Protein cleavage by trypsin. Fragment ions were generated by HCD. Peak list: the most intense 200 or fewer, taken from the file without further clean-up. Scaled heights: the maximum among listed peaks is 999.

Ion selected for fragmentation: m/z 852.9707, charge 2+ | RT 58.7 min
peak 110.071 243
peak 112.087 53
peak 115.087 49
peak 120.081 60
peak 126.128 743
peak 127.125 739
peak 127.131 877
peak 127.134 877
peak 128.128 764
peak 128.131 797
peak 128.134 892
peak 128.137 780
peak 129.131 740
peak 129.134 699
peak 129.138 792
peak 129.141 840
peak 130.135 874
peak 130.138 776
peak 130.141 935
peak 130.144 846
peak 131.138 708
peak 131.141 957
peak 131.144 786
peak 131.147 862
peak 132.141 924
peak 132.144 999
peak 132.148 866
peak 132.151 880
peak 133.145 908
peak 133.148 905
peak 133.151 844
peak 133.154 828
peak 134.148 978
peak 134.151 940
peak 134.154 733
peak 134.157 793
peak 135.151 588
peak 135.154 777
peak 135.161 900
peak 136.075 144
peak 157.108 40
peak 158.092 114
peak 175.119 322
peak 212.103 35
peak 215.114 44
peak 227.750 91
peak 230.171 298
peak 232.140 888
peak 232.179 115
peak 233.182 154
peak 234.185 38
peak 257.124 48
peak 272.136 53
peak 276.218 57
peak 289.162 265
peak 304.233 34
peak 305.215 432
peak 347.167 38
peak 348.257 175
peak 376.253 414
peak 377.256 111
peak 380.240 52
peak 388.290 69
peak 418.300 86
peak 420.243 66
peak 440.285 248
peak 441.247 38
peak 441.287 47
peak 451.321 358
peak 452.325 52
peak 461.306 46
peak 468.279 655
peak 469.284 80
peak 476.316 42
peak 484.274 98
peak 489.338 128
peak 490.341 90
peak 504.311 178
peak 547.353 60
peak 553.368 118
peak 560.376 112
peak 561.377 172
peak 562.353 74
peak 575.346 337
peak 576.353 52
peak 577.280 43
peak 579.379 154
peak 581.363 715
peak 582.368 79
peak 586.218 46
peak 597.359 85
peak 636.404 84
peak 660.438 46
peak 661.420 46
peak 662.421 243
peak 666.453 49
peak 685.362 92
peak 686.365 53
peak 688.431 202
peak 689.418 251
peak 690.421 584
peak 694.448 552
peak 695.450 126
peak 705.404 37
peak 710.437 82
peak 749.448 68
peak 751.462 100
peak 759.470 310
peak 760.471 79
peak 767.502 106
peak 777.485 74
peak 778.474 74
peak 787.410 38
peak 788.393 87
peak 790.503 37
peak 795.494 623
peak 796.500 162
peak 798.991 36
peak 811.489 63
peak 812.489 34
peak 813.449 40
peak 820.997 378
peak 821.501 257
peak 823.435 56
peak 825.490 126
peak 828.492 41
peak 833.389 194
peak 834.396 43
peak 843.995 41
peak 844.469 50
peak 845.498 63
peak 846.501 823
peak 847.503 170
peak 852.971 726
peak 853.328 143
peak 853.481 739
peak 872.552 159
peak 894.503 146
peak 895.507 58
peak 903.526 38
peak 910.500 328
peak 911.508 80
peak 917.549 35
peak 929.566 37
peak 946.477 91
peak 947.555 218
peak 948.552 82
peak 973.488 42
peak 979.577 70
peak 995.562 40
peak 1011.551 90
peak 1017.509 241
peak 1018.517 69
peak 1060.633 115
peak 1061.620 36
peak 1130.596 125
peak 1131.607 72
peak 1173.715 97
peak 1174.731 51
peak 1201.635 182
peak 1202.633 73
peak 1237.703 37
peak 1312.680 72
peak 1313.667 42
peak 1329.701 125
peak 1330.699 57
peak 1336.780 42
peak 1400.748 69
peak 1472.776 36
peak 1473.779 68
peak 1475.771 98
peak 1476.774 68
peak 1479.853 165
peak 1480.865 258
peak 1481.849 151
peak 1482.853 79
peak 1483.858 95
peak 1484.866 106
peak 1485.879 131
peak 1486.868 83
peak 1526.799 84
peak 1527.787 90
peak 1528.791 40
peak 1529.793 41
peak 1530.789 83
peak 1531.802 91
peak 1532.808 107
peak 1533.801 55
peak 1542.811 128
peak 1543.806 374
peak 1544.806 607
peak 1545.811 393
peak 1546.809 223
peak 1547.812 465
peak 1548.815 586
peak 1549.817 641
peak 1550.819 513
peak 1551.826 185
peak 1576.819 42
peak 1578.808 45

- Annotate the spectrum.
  [(112.087, "imm. R-NH3"), (126.128, "reporter"), (127.125, "reporter"), (127.131, "reporter"), (127.134, "reporter"), (128.128, "reporter"), (128.131, "reporter"), (128.134, "reporter"), (128.137, "reporter"), (129.131, "reporter"), (129.134, "reporter"), (129.138, "reporter"), (129.141, "reporter"), (130.135, "reporter"), (130.138, "reporter"), (130.141, "reporter"), (130.144, "reporter"), (131.138, "reporter"), (131.141, "reporter"), (131.144, "reporter"), (131.147, "reporter"), (132.141, "reporter"), (132.144, "reporter"), (132.148, "reporter"), (132.151, "reporter"), (133.145, "reporter"), (133.148, "reporter"), (133.151, "reporter"), (133.154, "reporter"), (134.148, "reporter"), (134.151, "reporter"), (134.154, "reporter"), (134.157, "reporter"), (135.151, "reporter"), (135.154, "reporter"), (135.161, "reporter"), (157.108, "y1-H2O"), (158.092, "y1-NH3"), (175.119, "y1"), (215.114, "y2-NH3"), (232.140, "y2"), (257.124, "internal GQA"), (305.215, "whole tag"), (347.167, "y3"), (348.257, "a1"), (376.253, "b1"), (377.256, "b1 isotope"), (476.316, "a2"), (504.311, "b2"), (547.353, "a3"), (575.346, "b3"), (576.353, "b3 isotope"), (577.280, "y5"), (660.438, "a4"), (688.431, "b4"), (759.470, "b5"), (760.471, "b5 isotope"), (833.389, "y8"), (834.396, "y8 isotope"), (844.469, "precursor-NH3++"), (852.971, "precursor++"), (872.552, "b6"), (929.566, "b7"), (946.477, "y9"), (1017.509, "y10"), (1018.517, "y10 isotope"), (1130.596, "y11"), (1131.607, "y11 isotope"), (1201.635, "y12"), (1202.633, "y12 isotope"), (1312.680, "y13-NH3"), (1329.701, "y13"), (1330.699, "y13 isotope")]

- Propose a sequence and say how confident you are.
  (tmtpro)-AQAIAIGQAMVDGR
Probability correct: 99%

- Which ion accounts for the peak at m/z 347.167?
  mz=347.167; ion=y3; description=the last 3 residues (DGR), charge 1+

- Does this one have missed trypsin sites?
  There are none.

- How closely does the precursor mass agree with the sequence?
  The theoretical m/z is 852.9729, which gives an error of -2.6 ppm.

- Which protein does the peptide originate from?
  1-phosphatidylinositol 3-phosphate 5-kinase (PIKFYVE, Q9Y2I7), residues 404 to 417.